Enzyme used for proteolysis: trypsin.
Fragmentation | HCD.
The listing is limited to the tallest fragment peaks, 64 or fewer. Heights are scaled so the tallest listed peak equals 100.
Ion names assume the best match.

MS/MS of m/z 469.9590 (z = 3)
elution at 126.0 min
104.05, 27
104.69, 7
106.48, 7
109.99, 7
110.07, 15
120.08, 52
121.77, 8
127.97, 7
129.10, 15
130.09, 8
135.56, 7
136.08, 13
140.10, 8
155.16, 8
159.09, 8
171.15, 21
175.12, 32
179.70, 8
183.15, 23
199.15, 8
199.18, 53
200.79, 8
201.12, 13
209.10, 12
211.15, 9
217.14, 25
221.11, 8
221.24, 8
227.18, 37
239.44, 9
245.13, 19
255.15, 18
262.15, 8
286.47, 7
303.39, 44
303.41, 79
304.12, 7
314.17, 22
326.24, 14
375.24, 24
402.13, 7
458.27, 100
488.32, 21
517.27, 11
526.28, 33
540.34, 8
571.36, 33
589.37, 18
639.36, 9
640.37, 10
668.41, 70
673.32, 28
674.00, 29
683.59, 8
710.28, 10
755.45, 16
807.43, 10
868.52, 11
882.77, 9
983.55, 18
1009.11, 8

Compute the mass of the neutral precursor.
1406.855 Da, the result of (m/z minus 1.00728) times 3.

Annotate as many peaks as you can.
y(1)+ = 175.12; a(2)+ = 199.18; b(2)+ = 227.18; y(2)-NH3+ = 255.15; int. VVD = 314.17; b(3)+ = 326.24; y(4)+ = 458.27; b(5)+ = 540.34; y(5)+ = 571.36; y(6)+ = 668.41; y(7)+ = 755.45; y(8)+ = 868.52; y(9)+ = 983.55

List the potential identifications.
LIVVDISPISVPR
Reliability: 0.99